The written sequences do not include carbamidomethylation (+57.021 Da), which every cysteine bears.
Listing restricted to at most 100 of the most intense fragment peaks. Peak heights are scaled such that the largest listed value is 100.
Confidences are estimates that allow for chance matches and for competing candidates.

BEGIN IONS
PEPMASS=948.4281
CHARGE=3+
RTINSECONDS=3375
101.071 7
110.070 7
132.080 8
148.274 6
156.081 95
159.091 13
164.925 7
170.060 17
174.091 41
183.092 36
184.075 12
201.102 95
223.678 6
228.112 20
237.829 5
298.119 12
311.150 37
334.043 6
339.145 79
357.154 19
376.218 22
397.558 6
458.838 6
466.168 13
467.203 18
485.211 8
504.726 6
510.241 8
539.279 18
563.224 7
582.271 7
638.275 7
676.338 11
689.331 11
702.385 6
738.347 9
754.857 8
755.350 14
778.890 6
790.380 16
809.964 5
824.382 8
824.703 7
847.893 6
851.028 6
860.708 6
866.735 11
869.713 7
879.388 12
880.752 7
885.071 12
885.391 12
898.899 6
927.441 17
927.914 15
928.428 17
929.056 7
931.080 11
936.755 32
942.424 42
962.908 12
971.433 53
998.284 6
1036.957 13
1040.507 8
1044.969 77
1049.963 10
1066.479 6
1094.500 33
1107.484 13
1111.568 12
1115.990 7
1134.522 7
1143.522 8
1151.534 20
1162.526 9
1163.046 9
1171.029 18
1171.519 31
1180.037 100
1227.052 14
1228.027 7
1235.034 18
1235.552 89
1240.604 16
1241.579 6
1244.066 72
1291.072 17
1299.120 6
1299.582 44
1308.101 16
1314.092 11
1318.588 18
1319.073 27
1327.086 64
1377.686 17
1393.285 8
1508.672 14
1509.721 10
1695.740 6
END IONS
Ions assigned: 376.218 = y3 +TQK; 539.279 = y4 +Y; 676.338 = y5 +H; 790.380 = y6 +N; 927.441 = y7 +H; 1040.507 = y8 +L; 1111.568 = y9 +A; 1240.604 = y10 +E; 1377.686 = y11 +H; 689.331 = y11^2+; 754.857 = y12^2+ +M; 847.893 = y14^2+ +SV; 927.914 = y15^2+ +C; 971.433 = y16^2+ +S; 1044.969 = y17^2+ +F; 1094.500 = y18^2+ +V; 1151.534 = y19^2+ +N; 1180.037 = y20^2+ +G; 1244.066 = y21^2+ +Q; 1308.101 = y22^2+ +Q; 357.154 = b2 +[Acetyl]-WQ; 485.211 = b3 +Q; 755.350 = b6 +GNV; 962.908 = y16-NH3^2+; 1171.029 = y20-H2O^2+; 1171.519 = y20-NH3^2+; 1235.552 = y21-NH3^2+; 1299.582 = y22-NH3^2+; 339.145 = b2-H2O; 467.203 = b3-H2O; 638.275 = b5-H2O; 885.391 = b7-NH3; 201.102 = a1; 942.424 = parent-H2O^3+; 101.071 = immonium Q; 110.070 = immonium H; 159.091 = immonium W
First choice: [Acetyl]-WQQGNVFSCSVMHEALHNHYTQK
How sure: 99%
Other possibilities: none close
Modified residues: acetylation on the N-terminus | Calculated monoisotopic mass: 2842.2704 Da

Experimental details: The sample material stems from Homo sapiens. The digestion used trypsin. Ions fragmented via HCD.